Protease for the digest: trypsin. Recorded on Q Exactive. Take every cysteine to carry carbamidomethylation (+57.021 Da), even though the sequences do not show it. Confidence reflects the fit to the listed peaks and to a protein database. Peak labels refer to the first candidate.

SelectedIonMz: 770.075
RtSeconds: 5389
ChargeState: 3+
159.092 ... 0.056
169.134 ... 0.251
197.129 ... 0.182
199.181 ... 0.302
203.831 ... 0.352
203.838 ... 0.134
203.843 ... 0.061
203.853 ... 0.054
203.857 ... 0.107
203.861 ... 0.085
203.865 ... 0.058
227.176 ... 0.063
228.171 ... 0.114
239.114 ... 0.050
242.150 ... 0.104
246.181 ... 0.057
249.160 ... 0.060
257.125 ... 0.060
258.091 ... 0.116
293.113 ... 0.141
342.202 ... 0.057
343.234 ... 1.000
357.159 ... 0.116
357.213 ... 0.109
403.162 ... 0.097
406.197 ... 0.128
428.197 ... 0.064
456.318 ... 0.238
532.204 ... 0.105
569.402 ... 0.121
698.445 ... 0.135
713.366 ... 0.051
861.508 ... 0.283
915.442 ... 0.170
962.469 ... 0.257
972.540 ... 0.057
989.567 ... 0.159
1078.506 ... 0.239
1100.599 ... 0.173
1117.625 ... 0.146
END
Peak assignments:
mz,ion
246.181,y2 +VK
343.234,y3 +P
456.318,y4 +L
569.402,y5 +L
698.445,y6 +E
861.508,y7 +Y
989.567,y8 +Q
1117.625,y9 +Q
228.171,b2 +VK
357.213,b3 +E
713.366,b6 +PCV
915.442,b8 +AM
1078.506,b9 +Y
972.540,y8-NH3
1100.599,y9-NH3
169.134,internal PV-CO
197.129,internal PV
199.181,internal LL-CO
227.176,internal LL
242.150,internal IQ
257.125,internal QQ
258.091,internal PC
293.113,internal YE
357.159,internal PCV
406.197,internal YEL
428.197,internal PCVA
Possible sequences:
* VKEPCVAMYIQQYELLPVK (0.99)
Mods: only the fixed ones
Chemical formula: C106H170N24O29S2
Bonds covered: 13 of 18
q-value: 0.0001
Observed mass: 2307.203 Da
Residues the ladder does not order: V1-K2, P4-V6, A7-M8, V18-K19